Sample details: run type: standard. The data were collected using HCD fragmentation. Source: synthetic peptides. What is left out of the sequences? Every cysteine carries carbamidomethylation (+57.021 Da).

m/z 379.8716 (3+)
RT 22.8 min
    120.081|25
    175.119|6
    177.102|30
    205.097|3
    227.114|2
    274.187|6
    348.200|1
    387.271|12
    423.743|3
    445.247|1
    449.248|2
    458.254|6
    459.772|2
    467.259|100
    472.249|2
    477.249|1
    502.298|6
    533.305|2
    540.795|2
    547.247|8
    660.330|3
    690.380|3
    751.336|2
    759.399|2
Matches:
  GFSRSTDLVR	0.99
Precursor mass error: -0.7 ppm
Share of listed intensity explained: 89%
Order not fixed by the main ion series: S5-T6
Explained peaks: 120.081 is Imm-F | 175.119 is y1 | 177.102 is a2 | 205.097 is b2 | 274.187 is y2 | 387.271 is y3 | 423.743 is y7++ | 458.254 is y8-H2O++ | 467.259 is y8++ | 502.298 is y4 | 540.795 is y9++ | 690.380 is y6 | 751.336 is b7